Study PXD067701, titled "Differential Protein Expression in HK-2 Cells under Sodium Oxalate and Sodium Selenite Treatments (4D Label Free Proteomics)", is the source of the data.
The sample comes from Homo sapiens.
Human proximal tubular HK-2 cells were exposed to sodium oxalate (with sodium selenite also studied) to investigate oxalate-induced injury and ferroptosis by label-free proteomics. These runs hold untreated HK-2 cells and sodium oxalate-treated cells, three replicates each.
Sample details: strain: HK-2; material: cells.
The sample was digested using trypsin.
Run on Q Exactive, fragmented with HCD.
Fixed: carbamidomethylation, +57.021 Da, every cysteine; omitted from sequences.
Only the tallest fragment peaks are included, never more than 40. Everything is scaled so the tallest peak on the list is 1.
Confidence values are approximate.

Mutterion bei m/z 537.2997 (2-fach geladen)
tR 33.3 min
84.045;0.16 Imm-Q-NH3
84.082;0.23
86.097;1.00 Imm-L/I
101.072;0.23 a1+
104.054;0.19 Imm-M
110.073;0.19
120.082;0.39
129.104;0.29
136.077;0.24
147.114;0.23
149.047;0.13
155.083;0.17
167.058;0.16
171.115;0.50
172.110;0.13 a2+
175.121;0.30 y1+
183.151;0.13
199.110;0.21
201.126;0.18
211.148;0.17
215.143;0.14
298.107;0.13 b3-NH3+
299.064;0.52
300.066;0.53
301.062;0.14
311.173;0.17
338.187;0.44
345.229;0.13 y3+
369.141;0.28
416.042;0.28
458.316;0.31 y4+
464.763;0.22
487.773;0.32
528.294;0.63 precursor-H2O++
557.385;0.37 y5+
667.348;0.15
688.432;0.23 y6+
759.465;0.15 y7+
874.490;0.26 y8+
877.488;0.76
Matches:
1) QADAMVLVAR | 99%
Mods: none
Formula: C45H80N14O14S
Monoisotopic mass: 1072.5699 Da
Error: +13.9 ppm
Matched intensity: 37%
From protein: Nuclear receptor coactivator 5 (NCOA5, Q9HCD5)
Location: 283-292